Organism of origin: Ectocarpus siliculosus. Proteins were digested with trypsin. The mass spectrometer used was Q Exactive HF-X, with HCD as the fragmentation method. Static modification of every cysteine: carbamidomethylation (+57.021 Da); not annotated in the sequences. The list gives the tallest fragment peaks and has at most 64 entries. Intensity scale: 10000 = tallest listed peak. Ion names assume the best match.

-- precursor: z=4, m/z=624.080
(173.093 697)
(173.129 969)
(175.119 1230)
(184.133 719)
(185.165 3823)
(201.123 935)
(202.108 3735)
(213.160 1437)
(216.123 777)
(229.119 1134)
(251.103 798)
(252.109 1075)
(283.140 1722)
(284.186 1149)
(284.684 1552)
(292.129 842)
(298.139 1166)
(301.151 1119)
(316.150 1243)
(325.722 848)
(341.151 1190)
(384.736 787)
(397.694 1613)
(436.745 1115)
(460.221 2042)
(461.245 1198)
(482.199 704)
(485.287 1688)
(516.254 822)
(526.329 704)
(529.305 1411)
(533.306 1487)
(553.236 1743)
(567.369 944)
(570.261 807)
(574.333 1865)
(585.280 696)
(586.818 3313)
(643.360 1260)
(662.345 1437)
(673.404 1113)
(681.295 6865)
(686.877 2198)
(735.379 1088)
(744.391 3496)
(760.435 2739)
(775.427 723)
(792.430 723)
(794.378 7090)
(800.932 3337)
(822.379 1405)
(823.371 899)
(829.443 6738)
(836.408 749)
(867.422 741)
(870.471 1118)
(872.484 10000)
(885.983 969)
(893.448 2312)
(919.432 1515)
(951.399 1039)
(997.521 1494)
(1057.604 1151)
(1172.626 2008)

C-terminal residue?
The residue is arginine (R).

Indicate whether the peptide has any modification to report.
Yes; deamidation on N13.

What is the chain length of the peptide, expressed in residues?
It has 23 residues.

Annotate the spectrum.
* 173.093 = internal TA
* 173.129 = internal SL-CO
* 175.119 = y1
* 185.165 = internal LV-CO
* 201.123 = internal SL
* 213.160 = internal LV
* 229.119 = internal LD
* 252.109 = b2
* 283.140 = internal TAQ-H2O
* 298.139 = internal LDS-H2O
* 301.151 = internal TAQ
* 316.150 = internal LDS
* 341.151 = b6^2+
* 397.694 = b7^2+
* 436.745 = y8^2+
* 482.199 = b4
* 529.305 = y10^2+
* 533.306 = y5
* 553.236 = b5
* 586.818 = y11^2+
* 643.360 = y12^2+
* 662.345 = y6
* 681.295 = b6
* 686.877 = y13^2+
* 735.379 = y14-H2O^2+
* 744.391 = y14^2+
* 775.427 = y7
* 794.378 = b7
* 800.932 = y15^2+
* 872.484 = y8
* 893.448 = b8
* 1057.604 = y10
* 1172.626 = y11

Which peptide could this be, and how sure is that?
1. NHETAQLVLDSLN[+0.9840]GKPIEGTSLR: very high

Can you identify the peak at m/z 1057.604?
Peak m/z 1057.604 -> y10: the last 10 residues (GKPIEGTSLR), charge 1+.

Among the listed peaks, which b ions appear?
b2, b4, b5, b6, b7 and b8.